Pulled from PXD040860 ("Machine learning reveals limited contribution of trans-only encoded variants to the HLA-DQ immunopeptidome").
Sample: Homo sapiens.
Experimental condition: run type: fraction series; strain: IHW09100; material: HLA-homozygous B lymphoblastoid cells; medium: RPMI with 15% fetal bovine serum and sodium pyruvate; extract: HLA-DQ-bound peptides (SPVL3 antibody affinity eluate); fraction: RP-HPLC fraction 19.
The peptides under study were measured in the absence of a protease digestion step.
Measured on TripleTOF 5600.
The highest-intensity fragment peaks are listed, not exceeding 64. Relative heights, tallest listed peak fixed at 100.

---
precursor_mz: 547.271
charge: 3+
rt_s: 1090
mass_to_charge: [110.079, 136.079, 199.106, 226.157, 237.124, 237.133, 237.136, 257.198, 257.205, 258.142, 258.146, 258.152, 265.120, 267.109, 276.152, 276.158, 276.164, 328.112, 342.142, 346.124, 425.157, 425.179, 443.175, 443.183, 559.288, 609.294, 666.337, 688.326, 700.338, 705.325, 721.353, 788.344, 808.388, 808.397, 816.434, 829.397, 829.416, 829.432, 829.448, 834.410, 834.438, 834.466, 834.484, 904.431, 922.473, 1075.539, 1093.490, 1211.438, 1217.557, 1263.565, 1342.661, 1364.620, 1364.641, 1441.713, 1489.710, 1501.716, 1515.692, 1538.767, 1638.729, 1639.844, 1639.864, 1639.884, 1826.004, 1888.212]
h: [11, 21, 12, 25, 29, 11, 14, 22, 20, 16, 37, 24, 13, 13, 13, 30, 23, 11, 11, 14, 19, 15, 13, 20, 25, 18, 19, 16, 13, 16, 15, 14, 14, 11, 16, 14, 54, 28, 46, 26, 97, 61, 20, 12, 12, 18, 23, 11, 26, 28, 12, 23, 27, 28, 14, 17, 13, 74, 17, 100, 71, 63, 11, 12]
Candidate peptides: {"TPDETYVPKAFDEK": 0.90}
Bond coverage: 6 of 13; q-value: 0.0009; Source protein: Albumin (ALB, P02769); Neutral mass: 1638.791 Da; Stretches of unproven order: D3-E4, T5-V7, P8-K9, A10-D12, E13-K14
Peak identities: 136.079: imm(Y), 199.106: b2, 258.146: y2-H2O, 276.158: y2, 328.112: DET-H2O internal, 346.124: DET internal, 425.157: b4-H2O, 443.175: b4, 443.183: PDET internal, 559.288: PKAFD internal, 609.294: y5, 705.325: PDETYV internal, 721.353: y12(2+), 788.344: b7-H2O, 816.434: y7-H2O, 834.438: y7, 1364.641: b12, 1441.713: y12, 1538.767: y13